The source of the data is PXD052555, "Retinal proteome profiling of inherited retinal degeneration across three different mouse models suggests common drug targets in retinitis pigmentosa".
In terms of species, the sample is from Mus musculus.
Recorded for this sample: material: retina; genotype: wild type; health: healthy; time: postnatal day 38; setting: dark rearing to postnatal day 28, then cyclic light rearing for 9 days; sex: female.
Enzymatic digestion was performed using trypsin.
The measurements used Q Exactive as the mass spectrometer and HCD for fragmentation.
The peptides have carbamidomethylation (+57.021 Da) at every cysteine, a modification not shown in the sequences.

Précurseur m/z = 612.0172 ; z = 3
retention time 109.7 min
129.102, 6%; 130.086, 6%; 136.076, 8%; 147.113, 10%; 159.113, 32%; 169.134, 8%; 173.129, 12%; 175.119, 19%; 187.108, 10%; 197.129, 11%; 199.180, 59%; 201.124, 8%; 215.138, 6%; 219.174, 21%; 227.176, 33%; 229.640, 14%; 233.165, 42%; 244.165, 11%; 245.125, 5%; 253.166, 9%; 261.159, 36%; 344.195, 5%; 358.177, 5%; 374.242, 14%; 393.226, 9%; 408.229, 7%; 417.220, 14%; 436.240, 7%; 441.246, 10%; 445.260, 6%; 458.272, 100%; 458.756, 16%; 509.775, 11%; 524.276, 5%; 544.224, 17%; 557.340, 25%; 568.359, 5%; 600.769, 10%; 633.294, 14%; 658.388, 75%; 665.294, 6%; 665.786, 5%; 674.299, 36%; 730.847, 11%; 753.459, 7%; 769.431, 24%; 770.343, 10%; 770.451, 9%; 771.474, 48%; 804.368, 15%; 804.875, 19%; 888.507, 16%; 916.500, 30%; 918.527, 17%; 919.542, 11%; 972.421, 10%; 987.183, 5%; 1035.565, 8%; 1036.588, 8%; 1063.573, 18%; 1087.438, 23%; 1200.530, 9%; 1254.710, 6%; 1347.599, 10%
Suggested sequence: LRIGQSNFFLTVPVSR
ID confidence: very strong, 99%
Elemental formula: C84H136N24O22 | Monoisotopic mass: 1833.0261 Da | Error: +2.0 ppm | Share of listed intensity explained: 40% | Cleavages seen: 8 of 15 | Measured neutral mass: 1833.030 Da | Order taken from the database: L1-Q5, S6-N7, P13-S15
Fragment ions: 175.119 -> y(1) +R; 458.272 -> y(4) +PVS; 229.640 -> y(4)++; 557.340 -> y(5) +V; 658.388 -> y(6) +T; 771.474 -> y(7) +L; 568.359 -> b(5); 769.431 -> b(7) +SN; 916.500 -> b(8) +F; 458.756 -> b(8)++; 1063.573 -> b(9) +F; 245.125 -> y(2)-NH3; 344.195 -> y(3)-NH3; 441.246 -> y(4)-NH3; 753.459 -> y(7)-H2O; 253.166 -> b(2)-NH3; 888.507 -> a(8); 408.229 -> int FFL